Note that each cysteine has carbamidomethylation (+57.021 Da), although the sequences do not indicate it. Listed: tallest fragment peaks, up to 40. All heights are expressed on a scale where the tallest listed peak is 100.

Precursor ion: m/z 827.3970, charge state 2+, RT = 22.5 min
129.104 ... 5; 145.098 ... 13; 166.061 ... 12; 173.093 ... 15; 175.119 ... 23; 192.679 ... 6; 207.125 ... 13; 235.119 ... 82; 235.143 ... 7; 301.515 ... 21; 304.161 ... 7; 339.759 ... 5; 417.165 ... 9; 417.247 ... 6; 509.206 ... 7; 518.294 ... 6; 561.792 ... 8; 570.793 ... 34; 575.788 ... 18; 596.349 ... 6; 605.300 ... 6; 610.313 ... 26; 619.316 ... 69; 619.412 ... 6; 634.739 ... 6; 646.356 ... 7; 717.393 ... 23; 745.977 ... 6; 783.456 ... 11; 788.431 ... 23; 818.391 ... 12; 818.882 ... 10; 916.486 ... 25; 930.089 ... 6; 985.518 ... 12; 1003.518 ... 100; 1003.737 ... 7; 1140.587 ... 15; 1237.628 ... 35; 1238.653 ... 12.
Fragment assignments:
- 175.119: y1
- 304.161: y2
- 417.247: y3
- 518.294: y4
- 646.356: y5
- 717.393: y6
- 788.431: y7
- 916.486: y8
- 1003.518: y9
- 1140.587: y10
- 570.793: y10(2+)
- 1237.628: y11
- 619.316: y11(2+)
- 173.093: b2
- 417.165: b4
- 985.518: y9-18
- 561.792: y10-18(2+)
- 610.313: y11-18(2+)
- 145.098: a2
- 818.391: prec-18(2+)
- 818.882: prec-17(2+)
- 207.125: internal PH-28
- 235.119: internal PH
Candidate peptides: {"TAEDPHSQAAQTLER": "99%"}
Modifications: none; Calculated mass: 1652.7754 Da; Explained intensity: 80%; Bonds covered: 12 of 14; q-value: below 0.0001

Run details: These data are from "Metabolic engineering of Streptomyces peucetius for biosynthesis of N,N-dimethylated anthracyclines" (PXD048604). The analysed material came from Streptomyces peucetius subsp. caesius. Digestion of the proteins employed trypsin. The measurements used Q Exactive HF as the mass spectrometer and HCD for fragmentation.